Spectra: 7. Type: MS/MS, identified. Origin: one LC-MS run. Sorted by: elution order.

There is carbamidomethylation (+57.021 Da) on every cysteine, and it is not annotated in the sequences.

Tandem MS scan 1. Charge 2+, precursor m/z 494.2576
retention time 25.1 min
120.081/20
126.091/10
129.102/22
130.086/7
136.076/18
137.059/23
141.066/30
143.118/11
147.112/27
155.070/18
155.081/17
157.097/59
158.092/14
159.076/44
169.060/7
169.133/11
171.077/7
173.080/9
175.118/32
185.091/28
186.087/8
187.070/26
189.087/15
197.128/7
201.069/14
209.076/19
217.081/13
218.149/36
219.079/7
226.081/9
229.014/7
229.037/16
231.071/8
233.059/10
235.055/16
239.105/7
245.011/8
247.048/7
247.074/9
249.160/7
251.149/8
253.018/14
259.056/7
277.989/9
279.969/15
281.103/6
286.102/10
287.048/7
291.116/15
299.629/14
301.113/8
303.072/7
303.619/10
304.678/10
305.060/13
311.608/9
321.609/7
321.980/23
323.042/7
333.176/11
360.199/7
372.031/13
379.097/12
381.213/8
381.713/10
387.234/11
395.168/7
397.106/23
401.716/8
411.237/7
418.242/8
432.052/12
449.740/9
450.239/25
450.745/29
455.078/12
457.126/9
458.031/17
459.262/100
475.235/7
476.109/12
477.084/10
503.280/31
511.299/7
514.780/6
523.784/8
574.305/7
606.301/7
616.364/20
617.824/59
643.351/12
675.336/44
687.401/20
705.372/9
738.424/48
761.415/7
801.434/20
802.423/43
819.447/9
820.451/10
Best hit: SPPVM(+15.99)VAGGR isolated at M+1
Confidence: fairly high
Share of listed intensity explained: 27%
Explained peaks: 175.118 is y1 | 360.199 is y4 | 459.262 is y5 | 606.301 is y6 | 705.372 is y7 | 802.423 is y8 | 401.716 is y8^2 | 450.239 is y9^2 | 185.091 is b2 | 381.213 is b4 | 158.092 is y1-NH3 | 738.424 is y8-CH4SO | 418.242 is y9-CH4SO^2 | 157.097 is a2 | 186.087 is int. AGG | 450.745 is y9^2+i

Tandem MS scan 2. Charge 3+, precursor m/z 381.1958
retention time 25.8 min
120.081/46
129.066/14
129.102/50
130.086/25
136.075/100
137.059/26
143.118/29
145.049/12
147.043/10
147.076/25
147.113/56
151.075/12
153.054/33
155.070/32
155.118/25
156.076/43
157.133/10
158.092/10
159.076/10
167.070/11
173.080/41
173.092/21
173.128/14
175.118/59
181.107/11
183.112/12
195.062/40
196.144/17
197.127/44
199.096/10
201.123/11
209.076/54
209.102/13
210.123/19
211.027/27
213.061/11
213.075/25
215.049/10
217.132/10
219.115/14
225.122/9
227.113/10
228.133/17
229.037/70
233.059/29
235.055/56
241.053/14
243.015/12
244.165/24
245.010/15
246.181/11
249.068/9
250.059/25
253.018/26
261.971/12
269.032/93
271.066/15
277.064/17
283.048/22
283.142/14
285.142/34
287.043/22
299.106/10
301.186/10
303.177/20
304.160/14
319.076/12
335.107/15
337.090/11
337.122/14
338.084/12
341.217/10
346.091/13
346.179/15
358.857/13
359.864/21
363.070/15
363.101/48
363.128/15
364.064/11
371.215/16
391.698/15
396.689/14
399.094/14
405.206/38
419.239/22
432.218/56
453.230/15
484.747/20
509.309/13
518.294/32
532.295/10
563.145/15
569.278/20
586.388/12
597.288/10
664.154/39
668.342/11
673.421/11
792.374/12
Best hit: M(+15.99)VINVHEAGR
Confidence: fairly high
Share of listed intensity explained: 13%
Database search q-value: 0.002
Protein: Hepatocyte growth factor receptor (MET, P08581)
Taxon: Homo sapiens
Explained peaks: 175.118 is y1 | 303.177 is y3 | 432.218 is y4 | 569.278 is y5 | 285.142 is y5^2 | 668.342 is y6 | 391.698 is y7^2 | 158.092 is y1-NH3 | 183.112 is b2-CH4SO | 509.309 is b5-CH4SO | 219.115 is a2 | 359.864 is parent-CH4SO^3

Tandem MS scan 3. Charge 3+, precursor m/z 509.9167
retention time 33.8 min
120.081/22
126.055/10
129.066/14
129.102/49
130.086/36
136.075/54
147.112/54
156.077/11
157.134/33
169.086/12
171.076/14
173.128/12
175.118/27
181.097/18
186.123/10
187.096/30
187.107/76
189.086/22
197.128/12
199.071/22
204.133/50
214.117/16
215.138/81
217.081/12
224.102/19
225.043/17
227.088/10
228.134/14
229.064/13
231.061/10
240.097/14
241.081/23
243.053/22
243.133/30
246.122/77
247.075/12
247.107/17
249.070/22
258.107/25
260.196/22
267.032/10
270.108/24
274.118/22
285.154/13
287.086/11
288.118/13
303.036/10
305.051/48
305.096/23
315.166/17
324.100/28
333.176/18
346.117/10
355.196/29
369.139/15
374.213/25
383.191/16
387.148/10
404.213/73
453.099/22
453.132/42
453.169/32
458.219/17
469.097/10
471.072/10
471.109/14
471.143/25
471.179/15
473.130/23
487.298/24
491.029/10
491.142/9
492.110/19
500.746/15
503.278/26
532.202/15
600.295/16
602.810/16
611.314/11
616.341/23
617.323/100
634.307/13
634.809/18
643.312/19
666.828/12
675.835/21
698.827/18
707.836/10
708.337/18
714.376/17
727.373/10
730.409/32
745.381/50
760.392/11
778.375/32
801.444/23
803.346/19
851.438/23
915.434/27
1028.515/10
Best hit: LEEQLHNEM(+15.99)QLK
Confidence: high
Share of listed intensity explained: 22%
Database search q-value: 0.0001
Protein: Rho-associated protein kinase 1 (ROCK1, Q13464)
Taxon: Homo sapiens
Explained peaks: 147.112 is y1 | 260.196 is y2 | 778.375 is y6 | 915.434 is y7 | 458.219 is y7^2 | 1028.515 is y8 | 643.312 is y10^2 | 707.836 is y11^2 | 243.133 is b2 | 129.102 is y1-H2O | 130.086 is y1-NH3 | 714.376 is y6-CH4SO | 851.438 is y7-CH4SO | 611.314 is y10-CH4SO^2 | 634.307 is y10-H2O^2 | 675.835 is y11-CH4SO^2 | 698.827 is y11-H2O^2 | 215.138 is a2 | 634.809 is y10-H2O^2+i
Likely interfering peptide: ESAINVAEGK/2 at m/z 509.26, with 204.133 is y2 | 217.081 is b2 | 288.118 is b3 | 333.176 is y3 | 404.213 is y4 | 503.278 is y5 | 617.323 is y6 | 730.409 is y7 | 801.444 is y8

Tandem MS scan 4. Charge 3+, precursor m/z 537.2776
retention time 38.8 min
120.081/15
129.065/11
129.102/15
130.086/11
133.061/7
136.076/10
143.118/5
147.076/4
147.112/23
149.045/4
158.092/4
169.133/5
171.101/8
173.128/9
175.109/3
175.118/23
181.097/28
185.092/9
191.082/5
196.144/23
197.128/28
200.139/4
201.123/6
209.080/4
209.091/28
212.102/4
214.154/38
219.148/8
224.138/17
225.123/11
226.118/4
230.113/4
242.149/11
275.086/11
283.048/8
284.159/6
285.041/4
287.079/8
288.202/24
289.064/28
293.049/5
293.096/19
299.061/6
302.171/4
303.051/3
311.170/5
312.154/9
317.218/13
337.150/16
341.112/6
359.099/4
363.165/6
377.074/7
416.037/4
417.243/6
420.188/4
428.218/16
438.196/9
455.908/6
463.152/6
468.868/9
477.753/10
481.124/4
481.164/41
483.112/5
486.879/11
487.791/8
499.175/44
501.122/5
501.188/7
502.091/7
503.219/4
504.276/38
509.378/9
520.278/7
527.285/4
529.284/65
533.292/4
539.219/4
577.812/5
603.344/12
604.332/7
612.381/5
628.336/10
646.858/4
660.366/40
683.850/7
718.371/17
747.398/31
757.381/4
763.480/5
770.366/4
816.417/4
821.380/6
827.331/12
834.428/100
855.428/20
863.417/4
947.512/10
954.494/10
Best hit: EPQTTVVHNATDGIK
Confidence: high
Share of listed intensity explained: 18%
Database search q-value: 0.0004
Protein: Calcium/calmodulin-dependent protein kinase type II subunit gamma (CAMK2G, Q13555)
Taxon: Homo sapiens
Explained peaks: 147.112 is y1 | 317.218 is y3 | 533.292 is y5 | 604.332 is y6 | 718.371 is y7 | 855.428 is y8 | 428.218 is y8^2 | 954.494 is y9 | 477.753 is y9^2 | 527.285 is y10^2 | 577.812 is y11^2 | 628.336 is y12^2 | 129.102 is y1-H2O | 130.086 is y1-NH3 | 683.850 is y13-NH3^2 | 209.091 is b2-H2O | 337.150 is b3-H2O | 438.196 is b4-H2O

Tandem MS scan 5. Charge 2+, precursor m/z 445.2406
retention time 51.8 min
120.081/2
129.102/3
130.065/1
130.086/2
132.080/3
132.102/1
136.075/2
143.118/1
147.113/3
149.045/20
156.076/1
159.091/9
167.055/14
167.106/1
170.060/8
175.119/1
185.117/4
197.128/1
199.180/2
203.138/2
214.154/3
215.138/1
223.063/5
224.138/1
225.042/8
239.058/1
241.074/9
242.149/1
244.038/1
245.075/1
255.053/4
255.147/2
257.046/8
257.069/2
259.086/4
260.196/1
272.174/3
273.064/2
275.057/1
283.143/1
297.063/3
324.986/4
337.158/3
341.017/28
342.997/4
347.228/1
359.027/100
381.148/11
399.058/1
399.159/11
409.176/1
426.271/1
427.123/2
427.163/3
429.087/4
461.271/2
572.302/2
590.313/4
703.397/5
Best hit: WLENSLK
Confidence: fairly high
Share of listed intensity explained: 10%
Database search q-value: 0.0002
Protein: Transportin-3 (TNPO3, Q9Y5L0)
Taxon: Homo sapiens
Explained peaks: 147.113 is y1 | 260.196 is y2 | 347.228 is y3 | 461.271 is y4 | 590.313 is y5 | 703.397 is y6 | 129.102 is y1-H2O | 130.086 is y1-NH3 | 572.302 is y5-H2O | 272.174 is a2 | 159.091 is imm W

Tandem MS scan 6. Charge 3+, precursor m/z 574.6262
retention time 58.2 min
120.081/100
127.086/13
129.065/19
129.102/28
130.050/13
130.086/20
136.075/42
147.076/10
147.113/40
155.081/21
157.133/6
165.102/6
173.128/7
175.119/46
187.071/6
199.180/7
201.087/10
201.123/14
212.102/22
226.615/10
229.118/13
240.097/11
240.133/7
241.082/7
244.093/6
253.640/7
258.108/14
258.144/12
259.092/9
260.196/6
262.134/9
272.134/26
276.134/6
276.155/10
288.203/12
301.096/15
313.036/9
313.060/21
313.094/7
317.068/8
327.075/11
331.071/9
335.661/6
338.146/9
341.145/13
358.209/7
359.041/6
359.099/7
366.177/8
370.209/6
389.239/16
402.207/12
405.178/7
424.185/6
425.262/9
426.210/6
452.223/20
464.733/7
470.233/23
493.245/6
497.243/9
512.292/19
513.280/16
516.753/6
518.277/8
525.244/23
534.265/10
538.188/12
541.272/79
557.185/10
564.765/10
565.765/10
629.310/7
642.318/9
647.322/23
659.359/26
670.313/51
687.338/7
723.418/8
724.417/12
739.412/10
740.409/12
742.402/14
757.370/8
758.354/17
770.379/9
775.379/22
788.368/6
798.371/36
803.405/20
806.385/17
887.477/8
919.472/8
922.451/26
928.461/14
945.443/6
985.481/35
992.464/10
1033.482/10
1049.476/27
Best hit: (+42.01)-AHSPVQSGLPGM(+15.99)QNLK
Confidence: fairly high
Share of listed intensity explained: 13%
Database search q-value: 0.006
Protein: Isoform A of Serine/threonine-protein kinase 24 (STK24, Q9Y6E0-2)
Taxon: Homo sapiens
Explained peaks: 147.113 is y1 | 260.196 is y2 | 803.405 is y7 | 402.207 is y7^2 | 338.146 is b3 | 534.265 is b5 | 806.385 is b8 | 919.472 is b9 | 788.368 is b15^2 | 129.102 is y1-H2O | 130.086 is y1-NH3 | 739.412 is y7-CH4SO | 370.209 is y7-CH4SO^2 | 366.177 is b7-H2O^2
Likely interfering peptide: RDPTAEQFQEELEK/3 at m/z 573.94, with 272.134 is b2 | 276.155 is y2 | 389.239 is y3 | 470.233 is b4 | 541.272 is b5 | 647.322 is y5 | 670.313 is b6 | 775.379 is y6 | 798.371 is b7 | 922.451 is y7 | 945.443 is b8

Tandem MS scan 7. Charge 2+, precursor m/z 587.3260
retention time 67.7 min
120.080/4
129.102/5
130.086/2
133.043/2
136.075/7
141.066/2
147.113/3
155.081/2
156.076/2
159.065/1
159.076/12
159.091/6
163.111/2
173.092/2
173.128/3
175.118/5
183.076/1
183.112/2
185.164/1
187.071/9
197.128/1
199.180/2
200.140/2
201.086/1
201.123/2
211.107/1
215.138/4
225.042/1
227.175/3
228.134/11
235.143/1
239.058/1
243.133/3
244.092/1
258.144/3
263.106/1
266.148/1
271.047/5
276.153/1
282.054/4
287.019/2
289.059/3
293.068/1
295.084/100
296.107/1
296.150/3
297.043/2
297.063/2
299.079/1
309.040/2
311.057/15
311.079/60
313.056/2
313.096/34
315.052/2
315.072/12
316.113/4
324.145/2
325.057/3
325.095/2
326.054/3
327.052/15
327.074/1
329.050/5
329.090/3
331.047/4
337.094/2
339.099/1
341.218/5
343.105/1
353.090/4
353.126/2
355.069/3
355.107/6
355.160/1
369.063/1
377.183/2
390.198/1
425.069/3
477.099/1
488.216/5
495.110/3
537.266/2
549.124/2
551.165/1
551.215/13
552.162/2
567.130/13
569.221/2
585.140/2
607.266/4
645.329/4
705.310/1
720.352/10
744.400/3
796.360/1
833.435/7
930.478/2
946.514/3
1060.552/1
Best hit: INIILSETDR
Confidence: fairly high
Share of listed intensity explained: 10%
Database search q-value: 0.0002
Protein: NIF3-like protein 1 (NIF3L1, Q9GZT8)
Taxon: Homo sapiens
Explained peaks: 175.118 is y1 | 607.266 is y5 | 720.352 is y6 | 833.435 is y7 | 946.514 is y8 | 1060.552 is y9 | 228.134 is b2 | 341.218 is b3 | 211.107 is b2-NH3 | 200.140 is a2

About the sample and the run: The analysed material came from Homo sapiens. Kinome profiling of an immortalized human Schwann cell line (02.3 2lambda) comparing a control line with three NF2 knockout clones generated by CRISPR-Cas9, to find kinases altered by NF2 loss in schwannoma models. Kinases were enriched by multiplexed inhibitor beads and measured by LC-MS/MS. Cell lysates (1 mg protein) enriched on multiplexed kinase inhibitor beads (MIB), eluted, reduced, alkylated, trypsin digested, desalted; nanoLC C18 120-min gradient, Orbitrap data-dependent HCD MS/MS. Conditions of this sample: strain: hTERT ipn02.3 2lambda Schwann cell line; material: cultured Schwann cells; genotype: NF2 knockout; clone: NF2 knockout clone 3; medium: DMEM with 10% fetal bovine serum; extract: multiplexed kinase inhibitor bead (MIB) enrichment. Proteolysis: trypsin. Run on Q Exactive HF, fragmented with HCD.